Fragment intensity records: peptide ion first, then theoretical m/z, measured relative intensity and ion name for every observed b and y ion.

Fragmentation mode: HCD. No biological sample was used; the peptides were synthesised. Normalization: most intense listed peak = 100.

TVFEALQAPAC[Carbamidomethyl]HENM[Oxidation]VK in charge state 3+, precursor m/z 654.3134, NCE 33
147.113 57 y1
201.123 100 b2
348.192 19 b3
548.271 15 b5
773.361 16 y6

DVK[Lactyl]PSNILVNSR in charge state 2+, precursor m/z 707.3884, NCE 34
175.119 5 y1
215.103 4 b2
262.151 1 y2
357.177 1 b6²⁺
376.194 4 y3
415.219 11 b3
475.262 4 y4
500.283 3 y9²⁺
588.346 9 y5
600.341 6 y10²⁺
701.430 3 y6
713.346 1 b6
815.473 6 y7
826.430 1 b7
902.505 8 y8
939.515 1 b8
999.558 100 y9
1199.674 5 y10

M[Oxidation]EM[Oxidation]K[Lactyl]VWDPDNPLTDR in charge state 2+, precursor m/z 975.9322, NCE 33
175.119 22 y1
277.085 10 b2
290.146 5 y2
424.121 17 b3
601.330 14 y5
624.237 14 b4
715.373 27 y6
723.305 10 b5
927.453 100 y8
1042.480 17 y9
1228.559 53 y10
1327.628 16 y11

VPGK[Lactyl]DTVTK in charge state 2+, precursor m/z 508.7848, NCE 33
147.113 8 y1
197.128 4 b2
248.160 7 y2
254.150 6 b3
347.229 2 y3
448.277 5 y4
454.266 1 b4
459.251 100 y8²⁺
563.304 4 y5
569.293 1 b5
670.341 4 b6
763.420 3 y6
769.409 1 b7
820.441 24 y7
917.494 18 y8

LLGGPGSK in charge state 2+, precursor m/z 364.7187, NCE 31
147.113 19 y1
194.613 1 y4²⁺
227.175 13 b2
234.145 3 y2
284.197 1 b3
291.166 1 y3
308.177 2 y7²⁺
388.219 10 y4
438.271 1 b5
445.241 7 y5
502.262 100 y6
582.325 1 b7
615.346 31 y7

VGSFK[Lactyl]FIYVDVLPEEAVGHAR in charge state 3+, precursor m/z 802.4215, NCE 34
157.097 4 b2
175.119 6 y1
244.129 2 b3
246.156 2 y2
296.160 1 b5²⁺
369.695 1 b6²⁺
370.196 1 y7²⁺
383.215 2 y3
391.198 1 b4
426.237 1 b7²⁺
434.717 1 y8²⁺
440.236 10 y4
483.244 20 y9²⁺
507.768 1 b8²⁺
539.305 6 y5
539.786 2 y10²⁺
589.320 1 y11²⁺
591.314 5 b5
610.342 11 y6
738.382 6 b6
739.385 17 y7
777.899 1 y14²⁺
834.441 1 y15²⁺
851.466 12 b7
868.427 11 y8
898.461 1 b15²⁺
965.480 100 y9
983.514 1 b17²⁺
1014.529 7 b8
1078.564 13 y10
1080.554 2 b19²⁺
1113.598 3 b9
1177.632 3 y11
1228.625 8 b10
1292.659 7 y12
1327.693 1 b11
1391.728 3 y13
1554.791 2 y14
1667.875 1 y15

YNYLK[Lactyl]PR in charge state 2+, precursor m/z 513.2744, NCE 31
175.119 18 y1
272.172 54 y2
278.114 78 b2
293.190 2 y4²⁺
374.721 3 y5²⁺
431.743 1 y6²⁺
441.177 10 b3
472.288 76 y3
554.261 2 b4
585.372 76 y4
748.435 100 y5
754.377 1 b5
862.478 40 y6

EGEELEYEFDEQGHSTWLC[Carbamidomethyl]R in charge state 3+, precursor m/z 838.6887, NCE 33
175.119 100 y1
187.071 21 b2
316.114 17 b3
335.150 11 y2
634.313 16 y4
694.804 10 y11²⁺
735.361 15 y5
768.338 30 y12²⁺
822.393 36 y6
914.391 18 y14²⁺
959.452 25 y7
978.913 13 y15²⁺
1016.473 34 y8
1273.574 10 y10

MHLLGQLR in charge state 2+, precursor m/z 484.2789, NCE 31
175.119 37 y1
269.107 100 b2
288.203 4 y2
382.191 36 b3
416.262 4 y3
418.759 32 y7²⁺
473.283 21 y4
495.275 4 b4
586.367 59 y5
699.451 98 y6
793.439 1 b7
836.510 10 y7

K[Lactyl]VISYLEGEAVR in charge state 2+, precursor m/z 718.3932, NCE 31
175.119 31 y1
274.187 6 y2
300.192 60 b2
345.224 12 y3
388.731 1 b6²⁺
413.276 19 b3
453.253 1 b7²⁺
468.743 1 y8²⁺
474.267 2 y4
500.308 4 b4
531.289 25 y5
546.285 4 b9²⁺
581.803 3 b10²⁺
618.335 1 y11²⁺
660.331 16 y6
663.371 3 b5
773.415 27 y7
936.479 23 y8
1023.511 74 y9
1136.595 100 y10
1235.663 9 y11
1261.667 1 b11